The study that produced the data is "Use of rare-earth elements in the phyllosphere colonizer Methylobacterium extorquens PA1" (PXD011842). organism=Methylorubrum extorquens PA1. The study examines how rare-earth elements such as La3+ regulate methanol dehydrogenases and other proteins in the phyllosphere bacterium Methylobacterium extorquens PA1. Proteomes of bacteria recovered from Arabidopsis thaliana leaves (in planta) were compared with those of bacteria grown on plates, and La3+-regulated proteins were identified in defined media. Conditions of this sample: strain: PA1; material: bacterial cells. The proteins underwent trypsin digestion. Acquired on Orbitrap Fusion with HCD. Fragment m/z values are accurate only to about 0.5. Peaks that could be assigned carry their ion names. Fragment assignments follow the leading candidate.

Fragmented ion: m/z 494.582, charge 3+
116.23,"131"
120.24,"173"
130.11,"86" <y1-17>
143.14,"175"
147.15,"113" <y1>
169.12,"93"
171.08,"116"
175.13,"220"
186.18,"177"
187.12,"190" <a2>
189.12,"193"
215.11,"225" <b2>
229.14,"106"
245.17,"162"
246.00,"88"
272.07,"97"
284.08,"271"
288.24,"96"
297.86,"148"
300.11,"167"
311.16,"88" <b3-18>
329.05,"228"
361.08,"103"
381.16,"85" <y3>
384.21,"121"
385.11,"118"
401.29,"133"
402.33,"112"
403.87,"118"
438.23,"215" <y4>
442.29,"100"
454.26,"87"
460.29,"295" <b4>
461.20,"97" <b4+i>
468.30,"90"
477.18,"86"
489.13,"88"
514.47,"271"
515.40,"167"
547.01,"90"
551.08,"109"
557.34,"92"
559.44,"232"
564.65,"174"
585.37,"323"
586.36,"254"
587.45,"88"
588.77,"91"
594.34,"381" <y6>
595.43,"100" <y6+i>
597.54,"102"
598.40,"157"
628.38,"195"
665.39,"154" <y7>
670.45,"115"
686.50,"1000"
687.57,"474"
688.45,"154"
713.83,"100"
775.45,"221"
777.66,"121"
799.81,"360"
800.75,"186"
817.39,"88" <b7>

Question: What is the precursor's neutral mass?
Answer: 1480.724 Da, obtained as 3 × (m/z − 1.00728).

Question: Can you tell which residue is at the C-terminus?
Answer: Lysine, K.

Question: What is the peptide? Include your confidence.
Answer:
1. ITNMLDEAVGGSFK (prob. 99%)

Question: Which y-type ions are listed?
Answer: y1, y3, y4, y6 and y7.